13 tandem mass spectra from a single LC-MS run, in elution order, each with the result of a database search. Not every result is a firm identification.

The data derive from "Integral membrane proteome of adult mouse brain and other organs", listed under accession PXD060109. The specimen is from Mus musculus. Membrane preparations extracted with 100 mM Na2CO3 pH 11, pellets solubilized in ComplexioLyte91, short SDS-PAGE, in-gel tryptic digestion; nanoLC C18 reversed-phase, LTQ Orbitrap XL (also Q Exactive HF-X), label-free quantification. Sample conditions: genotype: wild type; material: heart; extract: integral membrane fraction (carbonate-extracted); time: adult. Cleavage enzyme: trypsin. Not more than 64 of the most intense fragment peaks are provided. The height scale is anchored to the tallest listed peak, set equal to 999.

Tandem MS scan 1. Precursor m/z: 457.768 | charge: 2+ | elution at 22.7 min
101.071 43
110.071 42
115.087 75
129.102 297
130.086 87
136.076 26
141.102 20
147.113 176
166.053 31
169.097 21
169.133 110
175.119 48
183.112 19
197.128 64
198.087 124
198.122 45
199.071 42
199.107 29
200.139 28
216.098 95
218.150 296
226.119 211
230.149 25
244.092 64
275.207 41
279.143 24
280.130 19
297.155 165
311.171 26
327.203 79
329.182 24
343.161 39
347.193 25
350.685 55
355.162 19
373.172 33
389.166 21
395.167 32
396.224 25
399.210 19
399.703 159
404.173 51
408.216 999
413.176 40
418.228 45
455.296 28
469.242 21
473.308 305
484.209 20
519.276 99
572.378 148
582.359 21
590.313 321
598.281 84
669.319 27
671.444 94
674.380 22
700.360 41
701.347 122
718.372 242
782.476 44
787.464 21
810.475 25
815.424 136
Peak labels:
129.10  y1-H2O
130.09  y1-NH3
147.11  y1
216.10  a2
244.09  b2
275.21  y2
343.16  b3
455.30  y4-H2O
473.31  y4
572.38  y5
671.44  y6
782.48  y7-H2O
Peptide call: NT(fo)VVPTKK 40% or (fo)-NTVVPTKK 40% or something else 20%
The site of the modification is ambiguous.

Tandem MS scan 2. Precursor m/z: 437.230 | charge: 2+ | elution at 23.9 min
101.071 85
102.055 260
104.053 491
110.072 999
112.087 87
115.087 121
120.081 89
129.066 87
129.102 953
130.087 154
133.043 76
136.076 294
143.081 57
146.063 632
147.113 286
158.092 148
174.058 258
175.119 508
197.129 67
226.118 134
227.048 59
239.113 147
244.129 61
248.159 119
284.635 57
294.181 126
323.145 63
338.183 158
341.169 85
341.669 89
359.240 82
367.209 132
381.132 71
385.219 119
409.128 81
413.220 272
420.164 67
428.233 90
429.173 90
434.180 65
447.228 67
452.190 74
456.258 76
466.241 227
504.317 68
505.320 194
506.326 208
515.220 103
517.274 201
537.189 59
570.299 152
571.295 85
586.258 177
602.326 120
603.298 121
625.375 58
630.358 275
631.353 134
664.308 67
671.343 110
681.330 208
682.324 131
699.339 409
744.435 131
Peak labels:
102.06  immonium E
112.09  immonium R-NH3
158.09  y1-NH3
175.12  y1
341.17  b6-H2O++
359.24  y3
515.22  b4
586.26  b5
602.33  y5
671.34  a6
681.33  b6-H2O
699.34  b6
Peptide call: S(fo)RNEAIR 70% or (fo)-SRNEAIR 10% or (fo)-SRNEALR 10% or something else 10%

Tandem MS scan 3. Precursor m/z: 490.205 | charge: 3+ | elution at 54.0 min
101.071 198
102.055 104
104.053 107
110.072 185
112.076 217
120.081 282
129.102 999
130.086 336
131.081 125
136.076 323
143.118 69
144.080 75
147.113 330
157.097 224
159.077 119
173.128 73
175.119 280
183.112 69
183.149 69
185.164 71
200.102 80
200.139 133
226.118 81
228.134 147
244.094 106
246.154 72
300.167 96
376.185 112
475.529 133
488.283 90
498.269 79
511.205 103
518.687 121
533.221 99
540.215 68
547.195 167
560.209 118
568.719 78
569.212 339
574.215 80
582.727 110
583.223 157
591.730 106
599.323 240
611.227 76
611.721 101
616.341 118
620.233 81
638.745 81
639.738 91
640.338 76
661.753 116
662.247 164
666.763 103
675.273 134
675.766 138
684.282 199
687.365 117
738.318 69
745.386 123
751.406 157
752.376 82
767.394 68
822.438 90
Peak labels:
101.07  immonium Q
120.08  immonium F
129.10  y1-H2O
130.09  y1-NH3
131.08  y2++
136.08  immonium Y
147.11  y1
159.08  b2
200.10  AAG internal
582.73  y11-H2O++
583.22  y11-NH3++
591.73  y11++
675.27  y13-H2O++
675.77  y13-NH3++
684.28  y13++
Peptide call: TGQAAGFSYTDANK with a calcium ion in place of two protons (+37.947 Da) (unlocalised) 40% or something else 60%

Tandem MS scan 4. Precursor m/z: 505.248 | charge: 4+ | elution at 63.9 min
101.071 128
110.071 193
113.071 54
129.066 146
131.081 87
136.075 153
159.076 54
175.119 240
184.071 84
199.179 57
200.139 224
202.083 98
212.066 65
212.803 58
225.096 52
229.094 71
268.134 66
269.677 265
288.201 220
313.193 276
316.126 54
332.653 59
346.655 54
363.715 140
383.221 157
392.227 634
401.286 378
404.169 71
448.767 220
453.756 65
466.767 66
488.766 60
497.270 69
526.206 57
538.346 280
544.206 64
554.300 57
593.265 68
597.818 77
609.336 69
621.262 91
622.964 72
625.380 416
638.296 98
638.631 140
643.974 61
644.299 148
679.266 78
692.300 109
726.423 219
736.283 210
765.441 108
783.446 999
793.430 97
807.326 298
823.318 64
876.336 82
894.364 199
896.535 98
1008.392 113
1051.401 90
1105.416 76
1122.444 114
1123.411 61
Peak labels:
101.07  a2
110.07  immonium H
129.07  b2
131.08  GT-CO internal
136.08  immonium Y
159.08  GT internal
175.12  y1
184.07  SN-H2O internal
202.08  SN internal
225.10  SH internal
229.09  NN internal
269.68  y4++
288.20  y2
313.19  y5++
316.13  SNN internal
346.66  b6++
363.72  y6++
383.22  y7-H2O++
392.23  y7++
401.29  y3
404.17  b7++
448.77  y8++
497.27  y9-NH3++
538.35  y4
554.30  y10-NH3++
597.82  y11-NH3++
625.38  y5
692.30  b6
726.42  y6
765.44  y7-H2O
783.45  y7
807.33  b7
876.34  b8-H2O
894.36  b8
896.54  y8
1008.39  b9
1105.42  b10-NH3
1122.44  b10
Peptide call: AGS(fo)RYEDSNNLGTSHLLR 60% or (fo)-AGSRYEDSNNLGTSHLLR 25% or something else 15%
The site of the modification is ambiguous.

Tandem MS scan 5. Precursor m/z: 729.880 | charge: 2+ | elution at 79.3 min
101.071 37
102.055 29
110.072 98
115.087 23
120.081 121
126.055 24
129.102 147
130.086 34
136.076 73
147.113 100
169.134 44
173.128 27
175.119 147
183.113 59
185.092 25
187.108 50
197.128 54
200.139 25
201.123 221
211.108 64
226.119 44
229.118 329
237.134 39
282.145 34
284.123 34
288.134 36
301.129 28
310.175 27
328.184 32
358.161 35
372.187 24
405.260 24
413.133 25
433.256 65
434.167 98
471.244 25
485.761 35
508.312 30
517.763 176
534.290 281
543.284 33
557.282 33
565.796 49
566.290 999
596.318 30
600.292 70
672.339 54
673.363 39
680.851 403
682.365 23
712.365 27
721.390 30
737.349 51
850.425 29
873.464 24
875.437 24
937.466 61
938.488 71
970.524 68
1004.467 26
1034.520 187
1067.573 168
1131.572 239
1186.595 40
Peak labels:
101.07  immonium Q
102.06  a1
129.10  y1-H2O
130.09  y1-NH3
147.11  y1
169.13  VP-CO internal
185.09  PS internal
197.13  VP internal
201.12  a2
211.11  b2-H2O
229.12  b2
282.15  PPS internal
310.18  b3-H2O
328.18  b3
372.19  y3-H2O
485.76  y9-CH4SO++
508.31  PPSII internal
517.76  y9++
534.29  y10-CH4SO++
557.28  y10-H2O++
566.29  y10++
737.35  y6
873.46  y8-CH4SO
937.47  y8
970.52  y9-CH4SO
1034.52  y9
1067.57  y10-CH4SO
1131.57  y10
Peptide call: EVVPPSIIM(ox)SS(fo)QK 60% or EVVPPSIIM(ox)S(fo)SQK 25%
The site of the modification is ambiguous.

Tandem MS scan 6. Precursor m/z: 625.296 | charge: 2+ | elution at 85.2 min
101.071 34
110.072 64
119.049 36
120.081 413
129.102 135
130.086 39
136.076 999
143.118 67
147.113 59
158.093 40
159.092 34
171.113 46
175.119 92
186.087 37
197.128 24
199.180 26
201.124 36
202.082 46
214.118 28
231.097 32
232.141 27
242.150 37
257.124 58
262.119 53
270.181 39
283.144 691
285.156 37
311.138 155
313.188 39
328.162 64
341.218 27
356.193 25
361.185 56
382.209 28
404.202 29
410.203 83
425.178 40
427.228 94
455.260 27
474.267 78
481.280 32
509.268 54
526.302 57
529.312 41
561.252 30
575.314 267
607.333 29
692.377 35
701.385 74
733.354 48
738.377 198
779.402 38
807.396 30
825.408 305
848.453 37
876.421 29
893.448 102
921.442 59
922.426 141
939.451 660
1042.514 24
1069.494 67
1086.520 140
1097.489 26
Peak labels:
120.08  immonium F
136.08  immonium Y
158.09  y1-NH3
175.12  y1
202.08  NS internal
232.14  y2
262.12  FN internal
283.14  a2
311.14  b2
361.19  y3
404.20  y7-H2O++
425.18  b3
474.27  y4
575.31  y5
738.38  y6
807.40  y7-H2O
825.41  y7
921.44  y8-H2O
922.43  y8-NH3
939.45  y8
1069.49  y9-NH3
1086.52  y9
Peptide call: YFNSYTLT(fo)GR 90%

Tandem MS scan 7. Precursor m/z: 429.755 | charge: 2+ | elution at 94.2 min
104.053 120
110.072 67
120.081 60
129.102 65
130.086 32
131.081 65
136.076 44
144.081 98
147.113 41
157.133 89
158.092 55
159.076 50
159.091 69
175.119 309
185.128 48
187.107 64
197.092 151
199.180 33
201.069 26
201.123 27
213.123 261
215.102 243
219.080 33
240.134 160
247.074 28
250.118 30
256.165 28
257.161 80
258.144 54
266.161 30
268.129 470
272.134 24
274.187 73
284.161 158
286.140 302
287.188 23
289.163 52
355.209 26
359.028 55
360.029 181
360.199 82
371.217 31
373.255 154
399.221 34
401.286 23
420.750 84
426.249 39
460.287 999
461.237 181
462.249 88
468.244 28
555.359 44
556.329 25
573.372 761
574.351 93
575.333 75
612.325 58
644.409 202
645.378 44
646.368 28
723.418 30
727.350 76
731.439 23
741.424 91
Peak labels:
131.08  SA-CO internal
157.13  AL-CO internal
158.09  y1-NH3
159.08  SA internal
175.12  y1
185.13  AL internal
187.11  a2
197.09  b2-H2O
201.12  LS internal
215.10  b2
257.16  y2-NH3
258.14  a3
268.13  b3-H2O
274.19  y2
286.14  b3
287.19  y5++
373.26  y3
399.22  b4
420.75  prec-H2O++
460.29  y4
468.24  b5-H2O
555.36  y5-H2O
573.37  y5
644.41  y6
731.44  y7
Peptide call: (fo)-VSALSVVR 80% or VS(fo)ALSVVR 5%
The site of the modification is ambiguous.

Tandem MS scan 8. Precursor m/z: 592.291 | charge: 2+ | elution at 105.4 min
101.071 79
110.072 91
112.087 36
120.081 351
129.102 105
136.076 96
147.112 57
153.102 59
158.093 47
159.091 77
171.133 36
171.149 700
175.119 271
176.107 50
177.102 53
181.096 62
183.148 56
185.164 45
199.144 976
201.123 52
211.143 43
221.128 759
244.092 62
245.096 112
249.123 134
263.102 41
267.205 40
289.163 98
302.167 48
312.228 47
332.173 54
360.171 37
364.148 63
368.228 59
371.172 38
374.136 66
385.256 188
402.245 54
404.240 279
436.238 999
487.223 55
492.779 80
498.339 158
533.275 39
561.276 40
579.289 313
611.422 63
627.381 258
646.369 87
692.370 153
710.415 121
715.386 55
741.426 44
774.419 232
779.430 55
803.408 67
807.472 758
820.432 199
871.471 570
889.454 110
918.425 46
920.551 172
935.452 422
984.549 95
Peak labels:
101.07  immonium Q
112.09  immonium R-NH3
120.08  immonium F
158.09  y1-NH3
175.12  y1
221.13  a2
249.12  b2
364.15  b3
561.28  y5-H2O
579.29  y5
692.37  y6
803.41  y7-NH3
820.43  y7
918.43  y8-NH3
935.45  y8
Peptide call: TFDQIS(fo)AAFR 85% or something else 15%

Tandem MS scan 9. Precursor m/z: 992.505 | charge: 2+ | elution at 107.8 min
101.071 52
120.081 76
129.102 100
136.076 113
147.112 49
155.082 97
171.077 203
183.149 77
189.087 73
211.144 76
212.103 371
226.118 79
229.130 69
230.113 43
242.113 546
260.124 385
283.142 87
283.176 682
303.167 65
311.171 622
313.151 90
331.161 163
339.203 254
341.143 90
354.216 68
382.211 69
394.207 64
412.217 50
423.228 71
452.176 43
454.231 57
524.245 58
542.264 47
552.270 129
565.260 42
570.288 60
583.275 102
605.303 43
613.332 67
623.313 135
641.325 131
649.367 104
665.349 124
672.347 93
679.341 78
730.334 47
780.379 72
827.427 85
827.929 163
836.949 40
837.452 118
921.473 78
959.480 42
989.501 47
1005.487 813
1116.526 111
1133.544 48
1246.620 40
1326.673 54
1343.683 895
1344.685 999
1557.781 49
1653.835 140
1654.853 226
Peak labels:
101.07  immonium Q
120.08  immonium F
129.10  y1-H2O
147.11  y1
155.08  PG internal
171.08  b2-H2O
183.15  PL-CO internal
189.09  b2
211.14  PL internal
212.10  PGG internal
226.12  QP internal
230.11  SAA internal
242.11  b3-H2O
260.12  b3
283.14  APGG internal
303.17  a4
311.17  PGGV internal
313.15  b4-H2O
331.16  b4
339.20  PLQ internal
341.14  PQD internal
423.23  y3
454.23  PQDL internal
524.25  b7-H2O
542.26  b7
552.27  y4
583.28  PQDLE internal
613.33  a8
623.31  b8-H2O
641.33  b8
665.35  y5
672.35  y11++
679.34  PLQPQD internal
780.38  y6
827.43  y15++
827.93  y15++ 13C
1005.49  y8
1116.53  y9-NH3
1133.54  y9
1246.62  y10
1326.67  y11-NH3
1343.68  y11
1344.69  y11 13C
1653.84  y15
1654.85  y15 13C
Peptide call: TSAAPGGVPLQPQDLEFT(fo)K 90%

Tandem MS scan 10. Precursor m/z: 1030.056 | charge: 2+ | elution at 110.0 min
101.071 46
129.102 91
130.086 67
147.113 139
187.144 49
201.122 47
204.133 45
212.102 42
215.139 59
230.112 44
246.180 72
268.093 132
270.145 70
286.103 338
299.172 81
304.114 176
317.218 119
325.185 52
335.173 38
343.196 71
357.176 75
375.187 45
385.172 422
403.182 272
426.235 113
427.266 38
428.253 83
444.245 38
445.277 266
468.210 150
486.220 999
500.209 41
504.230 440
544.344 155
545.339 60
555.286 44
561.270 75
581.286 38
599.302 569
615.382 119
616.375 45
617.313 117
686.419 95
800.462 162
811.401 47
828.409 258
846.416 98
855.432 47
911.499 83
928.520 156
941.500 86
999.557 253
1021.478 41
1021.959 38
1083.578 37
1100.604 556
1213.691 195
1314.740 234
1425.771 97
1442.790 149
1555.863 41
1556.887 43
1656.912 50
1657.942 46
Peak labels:
101.07  immonium Q
129.10  y1-H2O
130.09  y1-NH3
147.11  y1
187.14  TL-CO internal
201.12  VT internal
212.10  QT-H2O internal
215.14  TL internal
230.11  QT internal
246.18  y2
286.10  b3-H2O
299.17  AVQ internal
304.11  b3
317.22  y3
325.19  TLQ-H2O internal
343.20  TLQ internal
375.19  a4
385.17  b4-H2O
403.18  b4
427.27  y4-H2O
428.25  y4-NH3
444.25  TLQT internal
445.28  y4
486.22  b5-H2O
504.23  b5
544.34  y5
599.30  b6-H2O
615.38  y6
617.31  b6
686.42  y7
800.46  y8
828.41  b8-H2O
846.42  b8
911.50  y9-NH3
928.52  y9
941.50  b9-H2O
999.56  y10
1083.58  y11-NH3
1100.60  y11
1213.69  y12
1314.74  y13
1425.77  y14-NH3
1442.79  y14
1656.91  y16
Peptide call: (fo)-TSSVTLQTITAQNAAVQAVK 65% or TS(fo)SVTLQTITAQNAAVQAVK 10% or TSS(fo)VTLQTITAQNAAVQAVK 10% or T(fo)SSVTLQTITAQNAAVQAVK 5%
The site of the modification is ambiguous.

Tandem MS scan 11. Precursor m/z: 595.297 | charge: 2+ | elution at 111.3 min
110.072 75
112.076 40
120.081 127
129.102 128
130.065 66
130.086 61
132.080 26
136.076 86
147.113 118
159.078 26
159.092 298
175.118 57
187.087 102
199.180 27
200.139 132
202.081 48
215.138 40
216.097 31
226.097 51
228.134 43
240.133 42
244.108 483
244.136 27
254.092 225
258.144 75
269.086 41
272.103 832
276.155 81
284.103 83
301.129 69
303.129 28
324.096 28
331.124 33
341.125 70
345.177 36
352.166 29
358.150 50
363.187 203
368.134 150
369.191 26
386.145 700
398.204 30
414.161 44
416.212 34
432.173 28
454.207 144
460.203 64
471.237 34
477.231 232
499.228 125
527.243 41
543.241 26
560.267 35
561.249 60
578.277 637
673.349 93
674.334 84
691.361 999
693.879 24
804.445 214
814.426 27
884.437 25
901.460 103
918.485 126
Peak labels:
129.10  y1-H2O
130.09  y1-NH3
147.11  y1
159.09  immonium W
200.14  NI-CO internal
202.08  NS internal
215.14  LT internal
216.10  TN internal
228.13  NI internal
244.11  a2
254.09  b2-H2O
258.14  y2-H2O
272.10  b2
276.16  y2
301.13  WN internal
303.13  TNS internal
331.12  NSE internal
345.18  y3-H2O
358.15  a3
363.19  y3
368.13  b3-H2O
386.15  b3
416.21  LTNS internal
432.17  TNSE internal
460.20  y4-NH3
471.24  a4
477.23  y4
499.23  b4
560.27  y5-H2O
561.25  y5-NH3
578.28  y5
673.35  y6-H2O
674.33  y6-NH3
691.36  y6
804.45  y7
901.46  y8-NH3
918.49  y8
Peptide call: (fo)-GWNILTNSEK 85% or something else 15%

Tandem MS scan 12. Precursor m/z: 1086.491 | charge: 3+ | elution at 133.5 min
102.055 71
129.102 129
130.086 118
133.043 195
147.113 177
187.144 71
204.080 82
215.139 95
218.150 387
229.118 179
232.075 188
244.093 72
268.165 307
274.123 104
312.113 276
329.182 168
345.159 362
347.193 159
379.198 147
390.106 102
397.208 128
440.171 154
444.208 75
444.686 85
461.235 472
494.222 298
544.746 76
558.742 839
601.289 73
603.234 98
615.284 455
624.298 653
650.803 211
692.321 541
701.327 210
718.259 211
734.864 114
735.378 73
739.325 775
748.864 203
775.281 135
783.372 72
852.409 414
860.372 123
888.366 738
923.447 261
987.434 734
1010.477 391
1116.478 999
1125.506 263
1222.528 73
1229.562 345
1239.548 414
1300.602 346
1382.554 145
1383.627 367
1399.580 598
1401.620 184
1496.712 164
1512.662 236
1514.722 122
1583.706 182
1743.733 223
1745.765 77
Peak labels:
102.06  immonium E
129.10  y1-H2O
130.09  y1-NH3
133.04  immonium C(cam)
147.11  y1
187.14  TI-CO internal
204.08  C(cam)A-CO internal
215.14  TI internal
218.15  y2
229.12  VE internal
232.08  C(cam)A internal
244.09  NE internal
274.12  IC(cam) internal
312.11  b2
329.18  y3-H2O
345.16  IC(cam)A internal
347.19  y3
390.11  C(cam)ND internal
440.17  b3
444.21  y4-NH3
444.69  b7++
461.24  y4
494.22  b8++
558.74  b9++
603.23  b4
615.28  b10++
624.30  y5
650.80  b11++
692.32  b12-H2O++
701.33  b12++
718.26  b5
739.33  y6
748.86  b13-H2O++
775.28  b6
852.41  y7
860.37  a7
888.37  b7
923.45  y8
987.43  b8
1010.48  y9
1116.48  b9
1125.51  y10
1222.53  y11-NH3
1229.56  b10
1239.55  y11
1300.60  b11
1382.55  y12-NH3
1383.63  b12-H2O
1399.58  y12
1496.71  b13-H2O
1512.66  y13
1514.72  b13
1583.71  y14
1743.73  y15
Peptide call: C(pam)HQYDGLVELATIC(cam)ALC(cam)NDSALDYNEAK 75% or something else 25%

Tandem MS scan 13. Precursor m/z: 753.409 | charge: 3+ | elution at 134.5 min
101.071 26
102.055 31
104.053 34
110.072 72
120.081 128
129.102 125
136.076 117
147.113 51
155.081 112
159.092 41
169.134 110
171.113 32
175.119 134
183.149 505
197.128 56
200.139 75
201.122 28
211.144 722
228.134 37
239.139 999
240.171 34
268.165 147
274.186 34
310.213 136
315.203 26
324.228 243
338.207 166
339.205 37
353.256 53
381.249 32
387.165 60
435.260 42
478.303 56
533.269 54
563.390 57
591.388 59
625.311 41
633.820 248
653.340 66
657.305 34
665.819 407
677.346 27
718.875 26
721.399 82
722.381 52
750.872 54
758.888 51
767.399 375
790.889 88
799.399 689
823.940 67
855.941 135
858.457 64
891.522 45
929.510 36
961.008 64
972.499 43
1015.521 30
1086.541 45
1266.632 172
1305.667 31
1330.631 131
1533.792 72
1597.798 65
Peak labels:
104.05  immonium M
110.07  immonium H
136.08  immonium Y
155.08  PG internal
169.13  PV-CO internal
171.11  GL internal
175.12  y1
197.13  PV internal
211.14  a2
239.14  b2
268.17  LPG internal
274.19  y2
310.21  a3
324.23  PIL internal
338.21  b3
381.25  ILPG internal
435.26  b4
478.30  PILPG internal
591.39  PILPGL internal
633.82  y11-CH4SO++
657.31  y11-NH3++
665.82  y11++
718.88  y13-CH4SO++
721.40  y6
750.87  y13++
767.40  y14-CH4SO++
790.89  y14-NH3++
799.40  y14++
823.94  y15-CH4SO++
855.94  y15++
858.46  y7
961.01  y17++
972.50  y8
1086.54  y9
1266.63  y11-CH4SO
1330.63  y11
1533.79  y14-CH4SO
1597.80  y14
Peptide call: (fo)-IPVPILPGLPM(ox)NNHGNYIVR 80% or something else 20%